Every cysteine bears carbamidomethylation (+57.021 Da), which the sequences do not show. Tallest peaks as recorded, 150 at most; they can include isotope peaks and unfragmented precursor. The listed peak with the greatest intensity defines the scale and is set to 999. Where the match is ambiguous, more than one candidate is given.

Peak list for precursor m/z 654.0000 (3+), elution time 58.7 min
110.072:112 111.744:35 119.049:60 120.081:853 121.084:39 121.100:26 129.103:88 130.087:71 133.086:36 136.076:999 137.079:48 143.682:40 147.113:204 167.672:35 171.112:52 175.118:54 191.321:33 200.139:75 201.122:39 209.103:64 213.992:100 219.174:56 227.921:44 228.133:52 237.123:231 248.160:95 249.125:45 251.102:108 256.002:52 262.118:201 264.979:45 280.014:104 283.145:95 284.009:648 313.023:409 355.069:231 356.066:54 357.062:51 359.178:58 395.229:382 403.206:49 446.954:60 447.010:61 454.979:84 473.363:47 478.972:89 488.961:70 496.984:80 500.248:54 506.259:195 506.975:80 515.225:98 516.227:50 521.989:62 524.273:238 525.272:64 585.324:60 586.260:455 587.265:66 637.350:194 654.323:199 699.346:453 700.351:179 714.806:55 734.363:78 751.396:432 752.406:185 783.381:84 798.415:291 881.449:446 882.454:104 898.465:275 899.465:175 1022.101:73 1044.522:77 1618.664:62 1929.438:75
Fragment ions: Imm-H 110.072, Imm-F 120.081, Imm-F iso1 121.084, y1-H2O+ 129.103, y1-NH3+ 130.087, Imm-Y 136.076, Imm-Y iso1 137.079, y1+ 147.113, internal-NI-CO 200.139, internal-VT 201.122, internal-HA 209.103, internal-NI 228.133, y2+ 248.160, internal-FT 249.125, a2+ 251.102, internal-FN 262.118, y3+ 395.229, y4-H2O+ 506.259, b4+ 515.225, b4+ iso1 516.227, y4+ 524.273, y4+ iso1 525.272, b5+ 586.260, b5+ iso1 587.265, y5+ 637.350, b6+ 699.346, b6+ iso1 700.351, y6-NH3+ 734.363, y6+ 751.396, y6+ iso1 752.406, b13++ 783.381, b7+ 798.415, b8-H2O+ 881.449, b8-H2O+ iso1 882.454, y7+ 898.465, y7+ iso1 899.465, b9-H2O+ 1044.522
Match: DYVHALVTYFNIEFTK
Conf.: almost certain
Alternatives: n/a
Formula: C94H134N20O26
Calculated monoisotopic mass: 1958.9778 Da
Share of listed intensity explained: 67%
Backbone bonds with an ion: 11 of 15
Protein match: Protein arginine N-methyltransferase 8 (PRMT8, Q9NR22)
Position in protein: 302-317
Taxon: Homo sapiens
Precursor neutral mass: 1958.978 Da

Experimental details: The sample comes from Homo sapiens. Fragmentation used: HCD.